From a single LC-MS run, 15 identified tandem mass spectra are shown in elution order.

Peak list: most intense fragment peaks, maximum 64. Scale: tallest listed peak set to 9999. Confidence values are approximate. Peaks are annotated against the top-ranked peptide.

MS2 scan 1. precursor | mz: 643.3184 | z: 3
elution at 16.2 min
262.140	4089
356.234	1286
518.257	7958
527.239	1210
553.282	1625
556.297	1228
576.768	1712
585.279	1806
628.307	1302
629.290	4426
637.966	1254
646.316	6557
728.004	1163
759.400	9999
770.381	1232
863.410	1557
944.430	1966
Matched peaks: y2 = 262.140, y5 = 518.257, y6 = 646.316, y7 = 759.400, b4 = 527.239, b9++ = 585.279, y6-H2O = 628.307, y6-NH3 = 629.290, y9-H2O++ = 556.297, b8-CH4SO = 863.410, b9-NH3++ = 576.768
Candidate peptides:
#1 KNM[Oxidation]HSANQK[GG]IQGAQDK	high, 85%
Mass error: +0.2 ppm
Precursor neutral mass: 1926.933 Da
Stretches of unproven order: K1-H4, S5-K9, G12-Q14, D15-K16

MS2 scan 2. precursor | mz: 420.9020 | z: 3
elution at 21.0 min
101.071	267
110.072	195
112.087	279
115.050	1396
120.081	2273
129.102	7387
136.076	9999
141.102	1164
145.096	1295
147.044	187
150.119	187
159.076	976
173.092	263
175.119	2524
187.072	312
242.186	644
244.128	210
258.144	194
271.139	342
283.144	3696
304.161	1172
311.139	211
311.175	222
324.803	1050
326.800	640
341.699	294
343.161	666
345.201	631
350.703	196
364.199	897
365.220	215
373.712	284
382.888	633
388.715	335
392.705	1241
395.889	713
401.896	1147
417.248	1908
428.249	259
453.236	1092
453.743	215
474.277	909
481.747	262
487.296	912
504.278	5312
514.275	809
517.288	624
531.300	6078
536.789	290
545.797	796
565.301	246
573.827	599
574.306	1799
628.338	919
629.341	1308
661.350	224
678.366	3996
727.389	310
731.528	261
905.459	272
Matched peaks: y1 = 175.119, y2 = 304.161, y3 = 417.248, y4 = 504.278, y5++ = 373.712, y9++ = 574.306, b2 = 242.186, b4 = 428.249, b5++ = 258.144, y4-NH3++ = 244.128, y9-H2O++ = 565.301, Imm-R-NH3 = 112.087
Candidate peptides:
#1 LKDASK[GG]SLER	very high, 99%
Mass error: +0.6 ppm
Precursor neutral mass: 1259.684 Da
Stretches of unproven order: D3-A4

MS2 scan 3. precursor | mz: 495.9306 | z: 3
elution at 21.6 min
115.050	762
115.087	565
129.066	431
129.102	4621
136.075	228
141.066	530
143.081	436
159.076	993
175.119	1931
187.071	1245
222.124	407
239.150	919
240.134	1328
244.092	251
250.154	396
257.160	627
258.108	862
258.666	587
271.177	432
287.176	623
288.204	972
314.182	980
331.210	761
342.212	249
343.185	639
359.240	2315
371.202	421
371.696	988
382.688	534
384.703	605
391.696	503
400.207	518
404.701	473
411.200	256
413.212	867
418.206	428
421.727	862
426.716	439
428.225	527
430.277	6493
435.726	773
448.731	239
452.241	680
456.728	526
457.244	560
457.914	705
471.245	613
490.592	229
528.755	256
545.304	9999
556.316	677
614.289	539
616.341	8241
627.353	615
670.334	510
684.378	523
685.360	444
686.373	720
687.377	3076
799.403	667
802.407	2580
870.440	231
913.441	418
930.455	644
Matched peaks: y1 = 175.119, y2 = 288.204, y3 = 359.240, y4 = 430.277, y5 = 545.304, y6 = 616.341, y7 = 687.377, y8 = 802.407, y9 = 930.455, b2 = 257.160, b3 = 314.182, b4 = 556.316, b5 = 684.378, b6 = 799.403, b6++ = 400.207, b7 = 870.440, b7++ = 435.726, b8++ = 471.245, b9++ = 528.755, y2-NH3 = 271.177, y3-NH3 = 342.212, y9-NH3 = 913.441, y9-H2O++ = 456.728, y12-H2O++ = 670.334, b2-H2O = 239.150, b2-NH3 = 240.134, b6-NH3++ = 391.696, b7-H2O++ = 426.716, internal AA-CO = 115.087, internal AA = 143.081, internal DA-CO = 159.076, internal DA = 187.071, internal QD = 244.092, internal DAA = 258.108, internal K[GG]Q = 371.202, internal QGK[GG] = 428.225
Candidate peptides:
#1 KQGK[GG]QDAADAALR	very high, 99%
Mass error: +0.3 ppm
Precursor neutral mass: 1484.770 Da
Stretches of unproven order: K1-Q2

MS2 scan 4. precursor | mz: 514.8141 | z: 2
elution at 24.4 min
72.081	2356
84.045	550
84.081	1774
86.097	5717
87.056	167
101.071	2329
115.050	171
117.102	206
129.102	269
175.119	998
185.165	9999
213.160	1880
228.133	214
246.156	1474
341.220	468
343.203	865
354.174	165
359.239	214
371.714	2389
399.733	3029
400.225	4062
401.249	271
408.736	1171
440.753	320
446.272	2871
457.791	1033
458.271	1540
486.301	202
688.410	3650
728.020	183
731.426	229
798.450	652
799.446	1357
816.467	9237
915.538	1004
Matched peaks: y1 = 175.119, y2 = 246.156, y3 = 359.239, y4 = 446.272, y5 = 688.410, y6 = 816.467, y6++ = 408.736, y7 = 915.538, y7++ = 458.271, b2 = 213.160, b3 = 341.220, y6-NH3 = 799.446, y6-H2O++ = 399.733, y6-NH3++ = 400.225, a2 = 185.165, internal VQ = 228.133, Imm-V = 72.081, Imm-Q-NH3 = 84.045, Imm-L/I = 86.097, Imm-Q = 101.071
Candidate peptides:
#1 LVQK[GG]SLAR	very high, 99%
Mass error: -0.2 ppm
Precursor neutral mass: 1027.614 Da
Stretches of unproven order: none

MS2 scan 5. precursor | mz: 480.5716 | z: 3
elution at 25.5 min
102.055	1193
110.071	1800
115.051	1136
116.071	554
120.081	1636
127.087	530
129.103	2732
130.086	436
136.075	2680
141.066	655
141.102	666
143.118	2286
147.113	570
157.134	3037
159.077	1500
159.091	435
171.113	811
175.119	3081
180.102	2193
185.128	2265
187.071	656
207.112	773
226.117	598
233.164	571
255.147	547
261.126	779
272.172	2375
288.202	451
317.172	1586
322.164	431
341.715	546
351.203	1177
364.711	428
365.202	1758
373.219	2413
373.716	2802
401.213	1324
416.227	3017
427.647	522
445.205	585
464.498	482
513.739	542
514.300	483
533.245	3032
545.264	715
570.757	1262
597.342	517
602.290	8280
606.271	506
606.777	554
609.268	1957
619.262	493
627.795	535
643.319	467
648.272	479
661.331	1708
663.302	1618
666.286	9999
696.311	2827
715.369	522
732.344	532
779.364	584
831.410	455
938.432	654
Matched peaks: y1 = 175.119, y5 = 609.268, y6 = 666.286, y7 = 779.364, b2 = 261.126, b5 = 661.331, b7++ = 416.227, y5-CH4SO = 545.264, y6-CH4SO = 602.290, y6-H2O = 648.272, y7-CH4SO = 715.369, b5-H2O = 643.319, b5-H2O++ = 322.164, internal K[GG]SA = 401.213, internal K[GG]SAI = 514.300, Imm-E = 102.055
Candidate peptides:
#1 LM[Oxidation]K[GG]SAIGEGM[Oxidation]TR	high, 90%
Mass error: +1.5 ppm
Precursor neutral mass: 1438.693 Da
Stretches of unproven order: L1-M2, K3-A5, E8-T11

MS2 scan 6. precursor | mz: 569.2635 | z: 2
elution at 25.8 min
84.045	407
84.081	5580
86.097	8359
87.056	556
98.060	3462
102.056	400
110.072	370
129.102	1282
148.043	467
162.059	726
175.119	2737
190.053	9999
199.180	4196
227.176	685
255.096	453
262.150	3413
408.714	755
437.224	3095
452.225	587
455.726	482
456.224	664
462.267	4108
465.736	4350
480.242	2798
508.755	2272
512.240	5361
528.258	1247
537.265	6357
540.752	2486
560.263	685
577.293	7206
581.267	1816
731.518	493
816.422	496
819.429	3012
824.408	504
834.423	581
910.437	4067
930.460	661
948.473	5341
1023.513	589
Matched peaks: y1 = 175.119, y2 = 262.150, y4 = 462.267, y5 = 577.293, y6 = 819.429, y7 = 948.473, b1 = 190.053, y7-H2O = 930.460, y7-H2O++ = 465.736, b2-CH4SO = 255.096, a1 = 162.059, parent-CH4SO++ = 537.265, parent-H2O++ = 560.263, Imm-E-H2O = 84.045, Imm-L/I = 86.097, Imm-E = 102.056
Candidate peptides:
#1 [Acetyl]-M[Oxidation]EK[GG]DSLSR	very high, 99%
Mass error: -0.7 ppm
Precursor neutral mass: 1136.512 Da
Stretches of unproven order: S5-L6

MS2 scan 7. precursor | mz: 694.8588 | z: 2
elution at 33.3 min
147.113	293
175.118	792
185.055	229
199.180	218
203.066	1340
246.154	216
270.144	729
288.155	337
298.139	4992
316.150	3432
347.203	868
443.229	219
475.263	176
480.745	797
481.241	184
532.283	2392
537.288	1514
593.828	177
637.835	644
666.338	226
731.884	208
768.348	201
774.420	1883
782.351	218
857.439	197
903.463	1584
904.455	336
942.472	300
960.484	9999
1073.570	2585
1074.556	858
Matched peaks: y1 = 175.118, y2 = 246.154, y3 = 347.203, y4 = 475.263, y5 = 532.283, y6 = 774.420, y7 = 903.463, y8 = 960.484, y8++ = 480.745, y9 = 1073.570, y9++ = 537.288, y10++ = 593.828, b2 = 203.066, b3 = 316.150, b7 = 857.439, y7-H2O++ = 443.229, y8-H2O = 942.472, b2-H2O = 185.055, b3-H2O = 298.139, a3 = 288.155
Candidate peptides:
#1 DSLLGEK[GG]GQTAR	very high, 99%
Mass error: -1.8 ppm
Precursor neutral mass: 1387.703 Da
Stretches of unproven order: D1-S2

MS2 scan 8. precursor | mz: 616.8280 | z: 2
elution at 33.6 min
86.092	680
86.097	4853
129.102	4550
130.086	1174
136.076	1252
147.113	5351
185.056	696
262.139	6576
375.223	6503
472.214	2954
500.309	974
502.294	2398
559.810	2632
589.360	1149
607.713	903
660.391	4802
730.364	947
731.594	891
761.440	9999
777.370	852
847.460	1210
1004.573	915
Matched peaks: y1 = 147.113, y2 = 262.139, y3 = 375.223, y5 = 589.360, y6 = 660.391, y7 = 761.440, y8++ = 502.294, b3 = 472.214, y1-H2O = 129.102, y1-NH3 = 130.086, Imm-L/I = 86.097
Candidate peptides:
#1 DNK[GG]TATILDK	very high, 99%
Mass error: +0.5 ppm
Precursor neutral mass: 1231.641 Da
Stretches of unproven order: D1-N2, T6-I7

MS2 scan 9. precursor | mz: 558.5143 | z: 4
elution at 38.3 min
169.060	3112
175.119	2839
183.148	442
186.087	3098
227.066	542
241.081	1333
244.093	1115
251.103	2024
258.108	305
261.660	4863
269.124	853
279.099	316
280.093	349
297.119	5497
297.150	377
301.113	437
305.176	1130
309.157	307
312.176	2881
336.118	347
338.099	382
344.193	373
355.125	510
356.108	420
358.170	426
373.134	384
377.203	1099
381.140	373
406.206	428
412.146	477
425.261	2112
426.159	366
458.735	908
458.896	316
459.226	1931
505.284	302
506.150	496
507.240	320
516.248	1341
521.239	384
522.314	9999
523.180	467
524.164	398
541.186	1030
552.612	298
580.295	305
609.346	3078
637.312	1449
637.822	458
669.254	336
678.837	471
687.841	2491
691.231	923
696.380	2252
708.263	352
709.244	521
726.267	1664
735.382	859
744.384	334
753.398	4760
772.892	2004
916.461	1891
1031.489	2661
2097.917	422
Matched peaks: y1 = 175.119, y2 = 312.176, y3 = 425.261, y4 = 522.314, y4++ = 261.660, y5 = 609.346, y5++ = 305.176, y6 = 696.380, y7 = 753.398, y7++ = 377.203, y8 = 916.461, y8++ = 458.735, y9 = 1031.489, y9++ = 516.248, y10++ = 637.312, y11++ = 687.841, y11+++ = 458.896, y12++ = 744.384, y13++ = 772.892, y4-NH3 = 505.284, y7-H2O = 735.382, y9-H2O++ = 507.240, y11-H2O++ = 678.837, b2-H2O = 169.060, b3-H2O = 297.119, b4-H2O = 426.159, b5-H2O = 541.186, b7-H2O = 726.267, internal GQ = 186.087, internal DQ = 244.093, internal DY-CO = 251.103, internal QE = 258.108, internal DY = 279.099, internal DQG = 301.113, internal DYG = 336.118, internal TK[GG] = 344.193, internal QED-H2O = 355.125, internal K[GG]D = 358.170, internal QED = 373.134
Candidate peptides:
#1 EGQEDQGLTK[GG]DYGSSPLHR	very high, 99%
Mass error: +1.4 ppm
Precursor neutral mass: 2230.028 Da
Stretches of unproven order: E1-Q6

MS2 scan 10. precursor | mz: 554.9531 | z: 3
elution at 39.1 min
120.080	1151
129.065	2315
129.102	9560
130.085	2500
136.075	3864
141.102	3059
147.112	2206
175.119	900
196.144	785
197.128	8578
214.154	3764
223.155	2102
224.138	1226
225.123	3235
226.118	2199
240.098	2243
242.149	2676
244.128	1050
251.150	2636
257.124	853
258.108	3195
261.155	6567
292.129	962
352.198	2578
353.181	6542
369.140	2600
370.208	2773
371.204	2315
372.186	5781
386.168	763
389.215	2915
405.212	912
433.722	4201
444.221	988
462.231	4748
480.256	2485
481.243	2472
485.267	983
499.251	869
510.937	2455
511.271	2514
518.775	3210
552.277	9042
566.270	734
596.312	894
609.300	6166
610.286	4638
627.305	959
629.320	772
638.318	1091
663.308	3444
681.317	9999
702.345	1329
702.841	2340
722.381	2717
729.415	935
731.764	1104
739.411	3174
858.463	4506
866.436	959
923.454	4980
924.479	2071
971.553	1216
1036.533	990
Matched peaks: y1 = 147.112, y2 = 261.155, y3 = 389.215, y4 = 552.277, y5 = 681.317, y6 = 923.454, y6++ = 462.231, y7 = 1036.533, y7++ = 518.775, b2 = 242.149, b3 = 370.208, b5 = 627.305, y1-H2O = 129.102, y1-NH3 = 130.085, y2-NH3 = 244.128, y3-H2O = 371.204, y3-NH3 = 372.186, y5-H2O = 663.308, y9-H2O++ = 638.318, y10-H2O++ = 702.345, y10-NH3++ = 702.841, b2-H2O = 224.138, b2-NH3 = 225.123, b3-H2O = 352.198, b3-NH3 = 353.181, b4-H2O = 480.256, b4-NH3 = 481.243, b5-H2O = 609.300, b5-NH3 = 610.286, b6-H2O = 722.381, a2 = 214.154, internal QE-H2O = 240.098, internal QQ = 257.124, internal QE = 258.108, internal YQ = 292.129, internal QQE = 386.168, internal ELK[GG] = 485.267, internal LQQE = 499.251, Imm-Y = 136.075
Candidate peptides:
#1 QLQQELK[GG]EYQNK	very high, 99%
Mass error: +0.1 ppm
Precursor neutral mass: 1661.837 Da
Stretches of unproven order: Q1-L2, Q4-E5

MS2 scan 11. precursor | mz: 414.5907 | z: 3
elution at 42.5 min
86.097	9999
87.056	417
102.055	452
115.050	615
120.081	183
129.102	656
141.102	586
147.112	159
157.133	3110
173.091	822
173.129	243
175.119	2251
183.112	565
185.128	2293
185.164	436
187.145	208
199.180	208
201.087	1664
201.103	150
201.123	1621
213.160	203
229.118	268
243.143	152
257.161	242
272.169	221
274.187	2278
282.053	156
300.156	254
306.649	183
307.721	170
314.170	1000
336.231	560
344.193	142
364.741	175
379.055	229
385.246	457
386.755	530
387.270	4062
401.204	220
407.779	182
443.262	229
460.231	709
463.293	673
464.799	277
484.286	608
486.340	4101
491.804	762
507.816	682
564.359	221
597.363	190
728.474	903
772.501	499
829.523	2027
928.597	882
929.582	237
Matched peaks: y1 = 175.119, y2 = 274.187, y3 = 387.270, y4 = 486.340, y5 = 728.474, y5++ = 364.741, y6 = 829.523, y7 = 928.597, y7++ = 464.799, b2 = 185.128, b3 = 314.170, y2-NH3 = 257.161, a2 = 157.133, internal AE-CO = 173.091, internal VT-CO = 173.129, internal VT-H2O = 183.112, internal VI-CO = 185.164, internal AE = 201.087, internal VT = 201.123, internal VI = 213.160, internal EV = 229.118, internal AEV = 300.156, internal TK[GG] = 344.193, internal AEVT = 401.204, internal VTK[GG] = 443.262, Imm-L/I = 86.097, Imm-E = 102.055
Candidate peptides:
#1 LAEVTK[GG]VIVR	very high, 99%
Mass error: -0.0 ppm
Precursor neutral mass: 1240.750 Da
Stretches of unproven order: L1-A2

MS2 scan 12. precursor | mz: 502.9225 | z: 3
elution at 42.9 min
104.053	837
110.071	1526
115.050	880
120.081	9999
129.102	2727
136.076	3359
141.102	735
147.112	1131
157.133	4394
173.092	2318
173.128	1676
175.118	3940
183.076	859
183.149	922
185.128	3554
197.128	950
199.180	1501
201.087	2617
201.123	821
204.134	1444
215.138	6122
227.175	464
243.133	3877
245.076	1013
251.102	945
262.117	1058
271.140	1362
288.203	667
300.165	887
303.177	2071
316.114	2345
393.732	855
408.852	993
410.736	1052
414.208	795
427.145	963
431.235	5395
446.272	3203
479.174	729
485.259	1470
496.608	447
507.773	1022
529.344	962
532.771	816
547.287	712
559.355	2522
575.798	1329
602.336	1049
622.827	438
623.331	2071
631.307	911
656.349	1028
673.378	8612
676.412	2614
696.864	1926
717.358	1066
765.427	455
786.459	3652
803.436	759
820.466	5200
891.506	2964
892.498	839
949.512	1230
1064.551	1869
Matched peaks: y1 = 175.118, y2 = 303.177, y3 = 431.235, y4 = 673.378, y5 = 786.459, y5++ = 393.732, y6 = 949.512, y7 = 1064.551, y7++ = 532.771, b2 = 243.133, y3-NH3 = 414.208, y4-NH3 = 656.349, a2 = 215.138, internal AED = 316.114, internal AEDY = 479.174, Imm-Y = 136.076
Candidate peptides:
#1 LEAEDYLK[GG]QQR	very high, 99%
Mass error: -1.2 ppm
Precursor neutral mass: 1505.746 Da
Stretches of unproven order: L1-E2, A3-E4

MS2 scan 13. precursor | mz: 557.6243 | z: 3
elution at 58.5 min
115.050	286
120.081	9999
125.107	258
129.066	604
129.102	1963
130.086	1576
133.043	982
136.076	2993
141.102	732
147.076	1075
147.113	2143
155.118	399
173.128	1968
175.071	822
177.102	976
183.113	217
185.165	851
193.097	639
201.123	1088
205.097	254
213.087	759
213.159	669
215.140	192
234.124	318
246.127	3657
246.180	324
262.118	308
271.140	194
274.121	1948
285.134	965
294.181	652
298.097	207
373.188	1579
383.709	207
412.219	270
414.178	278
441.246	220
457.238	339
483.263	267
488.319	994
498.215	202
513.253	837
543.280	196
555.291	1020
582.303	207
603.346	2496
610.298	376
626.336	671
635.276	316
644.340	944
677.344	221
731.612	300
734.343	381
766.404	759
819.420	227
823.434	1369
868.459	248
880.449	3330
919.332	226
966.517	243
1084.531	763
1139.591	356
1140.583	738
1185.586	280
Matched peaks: y1 = 147.113, y2 = 246.180, y3 = 488.319, y4 = 603.346, y5 = 766.404, y5++ = 383.709, y6 = 823.434, y6++ = 412.219, y7 = 880.449, y9 = 1084.531, y10 = 1185.586, b2 = 274.121, b3 = 373.188, b6 = 644.340, y1-H2O = 129.102, y1-NH3 = 130.086, b6-H2O = 626.336, a1 = 133.043, a2 = 246.127, internal GG = 115.050, internal GF-CO = 177.102, internal LV-CO = 185.165, internal GF = 205.097, internal LV = 213.159, internal LT = 215.140, internal GFG = 262.118, internal DK[GG]V = 457.238, Imm-F = 120.081, Imm-Y = 136.076
Candidate peptides:
#1 C[Carbamidomethyl]LVLTGFGGYDK[GG]VK	very high, 99%
Mass error: +0.8 ppm
Precursor neutral mass: 1669.851 Da
Stretches of unproven order: C1-L2

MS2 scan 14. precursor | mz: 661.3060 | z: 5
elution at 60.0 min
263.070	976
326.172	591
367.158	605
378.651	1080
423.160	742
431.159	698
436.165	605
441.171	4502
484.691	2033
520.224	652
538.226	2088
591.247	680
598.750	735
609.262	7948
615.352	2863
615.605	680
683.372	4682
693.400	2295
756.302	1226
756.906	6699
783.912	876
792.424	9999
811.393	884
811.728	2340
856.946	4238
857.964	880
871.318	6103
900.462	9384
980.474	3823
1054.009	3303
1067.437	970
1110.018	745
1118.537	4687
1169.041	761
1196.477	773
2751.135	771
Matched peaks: y4 = 693.400, y9++ = 683.372, y10++ = 756.906, y11++ = 792.424, y12++ = 856.946, y13++ = 900.462, y14++ = 980.474, y15++ = 1054.009, y16++ = 1118.537, y18+++ = 811.393, b4 = 441.171, b5 = 538.226, b6 = 609.262, b7 = 756.302, b7++ = 378.651, b8 = 871.318, b8++ = 436.165, b9++ = 484.691, b10 = 1067.437, b11 = 1196.477, b11++ = 598.750, y11-NH3++ = 783.912, y16-NH3++ = 1110.018, b4-H2O = 423.160, b6-H2O = 591.247, internal M[Oxidation]D = 263.070, internal PVE = 326.172, internal DPAM[Oxidation] = 431.159, y18+++ 13C = 811.728
Candidate peptides:
#1 SHTDPAM[Oxidation]DPVEFC[Carbamidomethyl]SEAFQRPYQYLK[GG]R	very high, 99%
Mass error: +0.5 ppm
Precursor neutral mass: 3301.494 Da
Stretches of unproven order: S1-D4, Q18-Q22, Y23-R26

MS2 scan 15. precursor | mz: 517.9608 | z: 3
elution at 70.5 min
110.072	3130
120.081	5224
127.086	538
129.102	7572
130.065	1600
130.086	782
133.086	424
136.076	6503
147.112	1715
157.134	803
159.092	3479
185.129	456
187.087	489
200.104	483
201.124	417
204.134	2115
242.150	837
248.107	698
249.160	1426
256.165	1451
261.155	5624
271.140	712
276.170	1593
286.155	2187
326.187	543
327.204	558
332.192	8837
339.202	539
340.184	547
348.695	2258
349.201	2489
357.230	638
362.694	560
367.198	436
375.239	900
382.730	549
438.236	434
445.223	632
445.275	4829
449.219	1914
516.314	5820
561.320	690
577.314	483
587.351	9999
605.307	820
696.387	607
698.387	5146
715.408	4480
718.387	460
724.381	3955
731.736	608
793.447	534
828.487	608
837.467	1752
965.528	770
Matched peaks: y1 = 147.112, y2 = 204.134, y3 = 261.155, y4 = 332.192, y5 = 445.275, y6 = 516.314, y7 = 587.351, y8 = 715.408, y9 = 828.487, b2 = 276.170, b3 = 375.239, b4 = 561.320, b5 = 724.381, b5++ = 362.694, b6 = 837.467, b7 = 965.528, y1-H2O = 129.102, y1-NH3 = 130.086, y8-NH3 = 698.387, b3-H2O = 357.230, a5 = 696.387, internal AL-CO = 157.134, internal AL = 185.129, internal QA = 200.104, internal LQ = 242.150, internal AAL = 256.165, internal QAA = 271.140, internal VW = 286.155, internal AALA = 327.204, internal VWY = 449.219, internal KVWY = 577.314, Imm-F = 120.081, Imm-Y = 136.076, Imm-W = 159.092
Candidate peptides:
#1 FKVWYLQAALAGGK	very high, 99%
Mass error: -0.2 ppm
Precursor neutral mass: 1550.861 Da
Stretches of unproven order: F1-K2

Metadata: The biological material was derived from Mus musculus. The sample: material: macrophages; treatment: vehicle (PBS); extract: K-ε-GG ubiquitin remnant peptide enrichment. Proteolytic enzyme: trypsin. Instrument: Q Exactive; fragmentation: HCD.